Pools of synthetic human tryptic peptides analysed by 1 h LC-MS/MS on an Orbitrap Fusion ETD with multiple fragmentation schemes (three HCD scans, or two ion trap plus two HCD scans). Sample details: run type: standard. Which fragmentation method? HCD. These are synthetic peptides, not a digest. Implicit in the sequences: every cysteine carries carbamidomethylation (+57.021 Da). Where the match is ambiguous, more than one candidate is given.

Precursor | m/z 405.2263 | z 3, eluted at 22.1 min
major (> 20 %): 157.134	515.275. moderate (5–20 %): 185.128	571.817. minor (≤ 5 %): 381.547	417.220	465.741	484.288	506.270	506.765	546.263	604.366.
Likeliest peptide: AIVRLDEQNR (0.99)
Chemical formula: C50H88N18O17; Monoisotopic mass: 1212.6575 Da; Error: -0.3 ppm; Matched intensity: 99%; Order not shown by the fragments: R4-D6, Q8-R10
Peaks accounted for:
ion	m/z
a2	157.134
b2	185.128
y9 3+	381.547
y3	417.220
y7 2+	465.741
internal-VRLD	484.288
y8-H2O 2+	506.270
y8-NH3 2+	506.765
y8 2+	515.275
y4	546.263
y9 2+	571.817